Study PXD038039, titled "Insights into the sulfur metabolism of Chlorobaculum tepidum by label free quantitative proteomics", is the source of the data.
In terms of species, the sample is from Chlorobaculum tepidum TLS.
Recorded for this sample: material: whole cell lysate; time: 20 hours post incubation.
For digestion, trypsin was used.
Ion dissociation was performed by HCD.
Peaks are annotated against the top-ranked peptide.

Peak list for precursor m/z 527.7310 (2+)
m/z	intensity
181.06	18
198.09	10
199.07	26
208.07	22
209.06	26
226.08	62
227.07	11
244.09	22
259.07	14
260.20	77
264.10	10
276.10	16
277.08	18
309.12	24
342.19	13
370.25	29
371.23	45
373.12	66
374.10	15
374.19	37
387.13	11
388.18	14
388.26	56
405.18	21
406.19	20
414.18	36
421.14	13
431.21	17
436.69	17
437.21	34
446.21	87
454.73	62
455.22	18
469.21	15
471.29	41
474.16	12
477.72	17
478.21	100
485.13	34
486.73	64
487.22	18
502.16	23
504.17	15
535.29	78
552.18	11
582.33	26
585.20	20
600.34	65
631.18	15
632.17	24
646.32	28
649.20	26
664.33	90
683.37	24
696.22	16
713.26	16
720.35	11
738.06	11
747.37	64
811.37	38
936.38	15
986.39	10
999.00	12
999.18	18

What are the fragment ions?
260.20 → y2 +LK
388.26 → y3 +Q
535.29 → y4 +M(+15.99)
664.33 → y5 +E
811.37 → y6 +M(+15.99)
406.19 → y6^2+
244.09 → b2 +EN
370.25 → y3-H2O
371.23 → y3-NH3
471.29 → y4-CH4SO
600.34 → y5-CH4SO
646.32 → y5-H2O
747.37 → y6-CH4SO
374.19 → y6-CH4SO^2+
226.08 → b2-H2O
227.07 → b2-NH3
373.12 → b3-H2O
374.10 → b3-NH3
502.16 → b4-H2O
649.20 → b5-H2O
552.18 → int M(+15.99)EM(+15.99)Q

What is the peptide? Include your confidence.
* ENM(+15.99)EM(+15.99)QLK, probability 99%